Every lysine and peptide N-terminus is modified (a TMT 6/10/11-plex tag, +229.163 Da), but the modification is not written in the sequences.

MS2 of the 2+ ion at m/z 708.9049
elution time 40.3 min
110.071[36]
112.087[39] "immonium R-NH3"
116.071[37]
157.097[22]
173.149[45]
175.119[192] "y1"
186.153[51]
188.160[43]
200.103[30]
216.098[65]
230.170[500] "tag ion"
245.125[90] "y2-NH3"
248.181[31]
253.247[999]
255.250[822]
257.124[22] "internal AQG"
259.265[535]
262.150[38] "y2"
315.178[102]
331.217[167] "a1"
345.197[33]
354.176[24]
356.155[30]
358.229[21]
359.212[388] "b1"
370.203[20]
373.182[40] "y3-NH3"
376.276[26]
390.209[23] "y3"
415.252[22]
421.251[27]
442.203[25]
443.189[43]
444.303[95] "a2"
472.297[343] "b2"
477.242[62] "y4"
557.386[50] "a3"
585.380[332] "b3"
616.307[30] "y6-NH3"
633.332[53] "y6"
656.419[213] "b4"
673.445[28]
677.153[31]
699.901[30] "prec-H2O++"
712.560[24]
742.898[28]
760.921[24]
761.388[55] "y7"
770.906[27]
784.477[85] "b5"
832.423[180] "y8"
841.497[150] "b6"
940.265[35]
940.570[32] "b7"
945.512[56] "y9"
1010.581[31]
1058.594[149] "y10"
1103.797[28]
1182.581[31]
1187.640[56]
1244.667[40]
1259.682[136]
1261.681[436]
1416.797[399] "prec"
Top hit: ELLAQGVSQSR
Est. probability: 0.99
PTMs: only the fixed ones; Molecular formula: C57[13C]4H106N17[15N]O20; Calculated mass: 1415.7935 Da; Backbone bonds with an ion: 10 of 10; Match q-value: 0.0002; Precursor neutral mass: 1415.795 Da; Order taken from the database: none

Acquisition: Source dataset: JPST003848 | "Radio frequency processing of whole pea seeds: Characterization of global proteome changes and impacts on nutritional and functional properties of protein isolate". The sample derives from Lathyrus oleraceus subsp. oleraceus. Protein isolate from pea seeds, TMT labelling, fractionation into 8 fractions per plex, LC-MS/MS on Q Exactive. Conditions of this sample: material: seed protein isolate. enzyme=trypsin. Source instrument: Q Exactive.